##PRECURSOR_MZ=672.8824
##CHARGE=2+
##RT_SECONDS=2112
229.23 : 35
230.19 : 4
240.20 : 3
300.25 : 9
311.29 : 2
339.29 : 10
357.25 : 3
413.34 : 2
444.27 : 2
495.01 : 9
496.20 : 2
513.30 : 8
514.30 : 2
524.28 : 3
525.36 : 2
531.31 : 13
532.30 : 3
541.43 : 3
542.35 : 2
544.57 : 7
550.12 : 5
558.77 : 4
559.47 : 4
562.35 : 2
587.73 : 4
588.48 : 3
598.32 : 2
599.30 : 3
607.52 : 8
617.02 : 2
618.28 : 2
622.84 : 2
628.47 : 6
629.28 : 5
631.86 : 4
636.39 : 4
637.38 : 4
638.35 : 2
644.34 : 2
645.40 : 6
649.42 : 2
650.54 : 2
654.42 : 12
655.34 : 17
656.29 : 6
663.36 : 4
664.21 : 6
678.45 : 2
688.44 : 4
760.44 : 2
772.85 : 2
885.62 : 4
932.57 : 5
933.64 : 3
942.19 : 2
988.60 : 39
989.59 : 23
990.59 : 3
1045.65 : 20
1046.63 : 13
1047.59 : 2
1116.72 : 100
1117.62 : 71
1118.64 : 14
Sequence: GLSVPNVHGALAPL
ID confidence: 99%
Runners-up: none close
Molecular formula: C61H101N17O17
Theoretical neutral mass: 1343.7561 Da
Intensity explained: 65%
Cleavages seen: 7 of 13
Species: Homo sapiens
Measured neutral mass: 1343.750 Da
Stretches of unproven order: G1-S3, P5-V7, G9-A10, P13-L14
Annotation: b12 = 1116.72, b12+i = 1117.62, y10 = 988.60, y2 = 229.23, y10+i = 989.59, b11 = 1045.65, b11+i = 1046.63, b4-H2O = 339.29, y3 = 300.25, y10(2+) = 495.01, y11(2+) = 544.57, b10 = 932.57, b4 = 357.25, b10+i = 933.64, b3-H2O = 240.20, y6 = 541.43, b7-H2O = 649.42, y7 = 678.45, y4 = 413.34

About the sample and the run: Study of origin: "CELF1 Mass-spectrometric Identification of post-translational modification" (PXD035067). The sample was prepared from Homo sapiens. Experimental condition: strain: MCF-10A; material: cells, GFP-CELF1 immunoprecipitate gel band; genotype: overexpression of GFP-tagged wild-type CELF1; extract: chymotrypsin digest. Digestion of the proteins employed chymotrypsin. Peptides were fragmented with CID and the spectra were recorded on Orbitrap Fusion Lumos. Low-resolution MS/MS; allow 0.5 m/z on fragment masses.